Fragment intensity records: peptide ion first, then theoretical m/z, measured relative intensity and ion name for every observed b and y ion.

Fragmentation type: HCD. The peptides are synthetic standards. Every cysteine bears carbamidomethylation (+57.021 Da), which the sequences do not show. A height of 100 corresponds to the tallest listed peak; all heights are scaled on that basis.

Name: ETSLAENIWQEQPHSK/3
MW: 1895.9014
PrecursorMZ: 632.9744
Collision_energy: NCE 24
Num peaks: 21
147.113 1 y1
231.098 7 b2
234.145 2 y2
427.212 2 y7^2
468.257 21 y4
502.251 1 b5
520.251 9 y8^2
576.793 5 y9^2
596.315 2 y5
633.815 15 y10^2
698.336 42 y11^2
725.358 19 y6
733.855 100 y12^2
790.397 16 y13^2
833.913 34 y14^2
853.416 15 y7
858.420 2 b8
884.437 2 y15^2
1039.496 23 y8
1152.580 2 y9
1266.623 1 y10

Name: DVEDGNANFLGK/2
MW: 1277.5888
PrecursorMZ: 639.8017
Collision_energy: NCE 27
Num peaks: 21
147.113 7 y1
204.134 61 y2
215.103 100 b2
317.218 23 y3
344.145 17 b3
410.719 1 y8^2
459.172 7 b4
464.287 19 y4
516.194 2 b5
532.754 10 y10^2
578.330 23 y5
582.288 2 y11^2
630.237 2 b6
649.367 27 y6
701.274 4 b7
763.410 12 y7
820.431 43 y8
935.458 68 y9
962.385 3 b9
1064.501 73 y10
1075.469 2 b10

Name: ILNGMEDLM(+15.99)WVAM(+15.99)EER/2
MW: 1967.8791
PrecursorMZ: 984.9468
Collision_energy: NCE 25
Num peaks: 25
175.119 15 y1
227.175 15 b2
304.162 14 y2
341.218 8 b3
398.240 3 b4
433.204 16 y3
529.280 8 b5
580.240 30 y4
651.277 100 y5
658.323 5 b6
750.345 39 y6
773.350 13 b7
871.863 39 y14^2
886.434 9 b8
928.405 16 y15^2
936.424 54 y7
1033.469 13 b9
1083.460 34 y8
1196.544 17 y9
1219.549 7 b10
1311.571 27 y10
1318.617 14 b11
1389.654 3 b12
1440.613 23 y11
1628.675 4 y13

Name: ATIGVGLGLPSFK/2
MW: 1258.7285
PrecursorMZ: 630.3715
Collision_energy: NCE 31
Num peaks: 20
147.113 10 y1
173.092 16 b2
286.176 2 b3
294.181 9 y2
343.198 29 b4
381.213 5 y3
442.266 5 b5
459.276 2 y9^2
478.266 96 y4
499.287 3 b6
544.329 5 y11^2
591.350 7 y5
612.372 3 b7
648.372 39 y6
761.456 15 y7
782.477 2 b9
818.477 100 y8
917.545 18 y9
974.567 66 y10
1087.651 11 y11

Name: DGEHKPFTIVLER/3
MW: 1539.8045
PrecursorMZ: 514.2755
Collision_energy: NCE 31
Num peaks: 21
173.056 3 b2
175.119 25 y1
258.661 6 y4^2
304.162 10 y2
406.190 4 b7^2
417.246 62 y3
439.157 7 b4
456.714 12 b8^2
513.256 8 b9^2
516.314 100 y4
551.835 4 y9^2
562.790 3 b10^2
567.252 11 b5
620.364 7 y10^2
629.398 46 y5
713.396 2 y12^2
730.446 22 y6
811.373 4 b7
912.421 10 b8
974.567 13 y8
1025.505 3 b9

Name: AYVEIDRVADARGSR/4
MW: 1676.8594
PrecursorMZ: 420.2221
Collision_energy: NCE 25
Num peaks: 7
235.108 14 b2
273.659 100 y5^2
329.853 2 y9^3
405.890 4 y11^3
448.904 19 y12^3
481.927 71 y13^3
536.281 13 y14^3

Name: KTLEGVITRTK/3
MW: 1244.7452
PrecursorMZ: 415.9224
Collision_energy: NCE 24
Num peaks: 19
147.113 7 y1
248.160 4 y2
253.158 7 y4^2
309.700 37 y5^2
387.745 13 y7^2
452.267 11 y8^2
472.277 7 b4
499.803 4 b9^2
505.309 87 y4
508.809 30 y9^2
529.298 41 b5
550.327 13 b10^2
559.332 100 y10^2
618.393 72 y5
628.366 54 b6
717.462 2 y6
741.451 4 b7
774.483 13 y7
903.526 11 y8

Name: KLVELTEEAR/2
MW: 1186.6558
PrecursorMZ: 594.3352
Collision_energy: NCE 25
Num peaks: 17
175.119 7 y1
242.186 32 b2
246.156 46 y2
341.255 28 b3
375.199 9 y3
470.297 12 b4
473.746 2 y8^2
504.241 10 y4
583.381 17 b5
605.289 44 y5
684.429 5 b6
718.373 37 y6
847.416 57 y7
942.514 16 b8
946.484 100 y8
1013.551 2 b9
1059.568 53 y9

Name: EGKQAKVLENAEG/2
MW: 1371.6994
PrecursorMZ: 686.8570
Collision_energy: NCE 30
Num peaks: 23
187.071 100 b2
205.082 38 y2
276.119 26 y3
315.166 18 b3
390.162 23 y4
443.225 29 b4
492.280 22 b9^2
514.262 38 b5
519.205 13 y5
549.301 24 b10^2
584.820 75 b11^2
593.825 20 y11^2
622.336 19 y12^2
642.357 18 b6
649.341 80 b12^2
741.425 39 b7
854.509 42 b8
859.452 23 y8
930.489 30 y9
983.552 45 b9
1058.548 20 y10
1097.595 19 b10
1168.632 29 b11